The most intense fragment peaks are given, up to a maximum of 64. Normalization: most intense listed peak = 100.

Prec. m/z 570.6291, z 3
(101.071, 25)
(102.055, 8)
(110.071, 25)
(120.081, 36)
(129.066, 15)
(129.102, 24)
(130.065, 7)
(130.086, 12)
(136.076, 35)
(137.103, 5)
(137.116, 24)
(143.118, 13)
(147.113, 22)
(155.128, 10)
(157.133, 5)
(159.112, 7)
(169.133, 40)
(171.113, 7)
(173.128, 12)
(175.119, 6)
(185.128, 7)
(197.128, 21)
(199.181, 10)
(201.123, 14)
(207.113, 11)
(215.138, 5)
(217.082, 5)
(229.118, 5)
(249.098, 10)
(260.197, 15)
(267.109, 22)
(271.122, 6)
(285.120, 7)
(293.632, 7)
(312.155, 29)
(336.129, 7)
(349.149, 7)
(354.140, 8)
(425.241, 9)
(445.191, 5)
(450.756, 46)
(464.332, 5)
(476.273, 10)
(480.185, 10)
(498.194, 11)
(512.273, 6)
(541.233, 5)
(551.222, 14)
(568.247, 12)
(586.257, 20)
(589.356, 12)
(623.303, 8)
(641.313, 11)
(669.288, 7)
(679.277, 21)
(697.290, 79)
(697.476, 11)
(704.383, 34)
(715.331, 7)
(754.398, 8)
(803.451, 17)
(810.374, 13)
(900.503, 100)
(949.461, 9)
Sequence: EHSSGAQIPVDLSELK
ID confidence: confident, 99%
Not ruled out: none
Formula: C73H120N20O27 | Protein: DNA polymerase alpha subunit B (POLA2, Q14181) | Residues: 277-292 | Organism: Homo sapiens | Order not fixed by the main ion series: E1-H2, S4-G5, S13-E14
What each peak is:
(101.071, 25) imm(Q)
(102.055, 8) a1
(110.071, 25) imm(H)
(120.081, 36) ?
(129.066, 15) int(GA)
(129.102, 24) y1-H2O
(130.065, 7) ?
(130.086, 12) y1-NH3
(136.076, 35) ?
(137.103, 5) ?
(137.116, 24) ?
(143.118, 13) ?
(147.113, 22) y1
(155.128, 10) ?
(157.133, 5) ?
(159.112, 7) ?
(169.133, 40) int(PV-CO)
(171.113, 7) ?
(173.128, 12) int(LS-CO)
(175.119, 6) ?
(185.128, 7) ?
(197.128, 21) int(PV)
(199.181, 10) ?
(201.123, 14) int(LS)
(207.113, 11) ?
(215.138, 5) ?
(217.082, 5) int(SE)
(229.118, 5) int(DL)
(249.098, 10) b2-H2O
(260.197, 15) y2
(267.109, 22) b2
(271.122, 6) ?
(285.120, 7) b6++
(293.632, 7) ?
(312.155, 29) int(PVD)
(336.129, 7) b3-H2O
(349.149, 7) b7++
(354.140, 8) b3
(425.241, 9) int(IPVD)
(445.191, 5) int(DLSE)
(450.756, 46) y8++
(464.332, 5) ?
(476.273, 10) y4
(480.185, 10) b5-H2O
(498.194, 11) b5
(512.273, 6) int(PVDLS)
(541.233, 5) ?
(551.222, 14) b6-H2O
(568.247, 12) ?
(586.257, 20) ?
(589.356, 12) y5
(623.303, 8) ?
(641.313, 11) int(PVDLSE)
(669.288, 7) ?
(679.277, 21) b7-H2O
(697.290, 79) b7
(697.476, 11) ?
(704.383, 34) y6
(715.331, 7) ?
(754.398, 8) ?
(803.451, 17) y7
(810.374, 13) b8
(900.503, 100) y8
(949.461, 9) ?

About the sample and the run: The sample was obtained from Homo sapiens. The digestion used trypsin. Fragmentation mode: HCD.